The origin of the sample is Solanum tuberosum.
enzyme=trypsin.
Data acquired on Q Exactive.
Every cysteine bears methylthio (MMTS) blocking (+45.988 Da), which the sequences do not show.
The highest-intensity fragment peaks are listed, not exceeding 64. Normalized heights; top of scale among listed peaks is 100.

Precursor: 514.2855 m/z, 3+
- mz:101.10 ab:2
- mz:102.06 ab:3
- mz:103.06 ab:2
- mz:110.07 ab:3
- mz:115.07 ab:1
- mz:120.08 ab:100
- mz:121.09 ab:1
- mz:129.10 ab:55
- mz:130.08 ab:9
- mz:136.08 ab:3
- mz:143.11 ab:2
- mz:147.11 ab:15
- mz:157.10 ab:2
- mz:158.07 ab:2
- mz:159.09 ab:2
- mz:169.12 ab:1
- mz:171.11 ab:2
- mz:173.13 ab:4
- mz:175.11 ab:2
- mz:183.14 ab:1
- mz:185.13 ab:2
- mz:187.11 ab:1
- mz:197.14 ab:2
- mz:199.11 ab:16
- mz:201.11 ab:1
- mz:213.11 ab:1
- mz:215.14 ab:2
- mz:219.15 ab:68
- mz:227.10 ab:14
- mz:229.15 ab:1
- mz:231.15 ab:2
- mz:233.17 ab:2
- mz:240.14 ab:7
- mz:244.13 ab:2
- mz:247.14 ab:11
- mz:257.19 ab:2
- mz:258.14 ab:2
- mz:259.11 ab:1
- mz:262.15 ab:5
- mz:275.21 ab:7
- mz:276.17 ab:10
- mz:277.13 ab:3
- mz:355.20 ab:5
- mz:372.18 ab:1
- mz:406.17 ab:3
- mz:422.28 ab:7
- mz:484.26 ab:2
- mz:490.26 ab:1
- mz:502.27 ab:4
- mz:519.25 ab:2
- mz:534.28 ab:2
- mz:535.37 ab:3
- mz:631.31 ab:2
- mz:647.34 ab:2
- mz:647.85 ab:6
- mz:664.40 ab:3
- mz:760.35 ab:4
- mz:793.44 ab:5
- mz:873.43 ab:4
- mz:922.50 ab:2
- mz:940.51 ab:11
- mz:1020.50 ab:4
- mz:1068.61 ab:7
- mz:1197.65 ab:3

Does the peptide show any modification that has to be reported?
Modifications to report: none.

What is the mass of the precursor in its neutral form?
Using (m/z − 1.00728) × 3, the mass is 1539.835 Da.

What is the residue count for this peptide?
It has 12 residues.

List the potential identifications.
FVPEKFEEIFKK
Confidence: near certain, 99%
Not ruled out: none

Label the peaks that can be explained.
120.08 = Imm-F | 219.15 = a2 | 129.10 = y1-H2O | 199.11 = internal PE-CO | 147.11 = y1 | 227.10 = internal PE | 940.51 = y7 | 247.14 = b2 | 275.21 = y2 | 1068.61 = y8 | 422.28 = y3 | 647.85 = y10^2 | 355.20 = internal PEK | 793.44 = y6 | 502.27 = internal PEKF | 760.35 = internal PEKFEE | 664.40 = y5 | 535.37 = y4 | 1197.65 = y9 | 519.25 = internal FEEI | 922.50 = y7-H2O | 631.31 = internal PEKFE | 372.18 = internal EEI

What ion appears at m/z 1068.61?
The ion y8 gives the peak at m/z 1068.61; it corresponds to the last 8 residues (KFEEIFKK), charge 1+.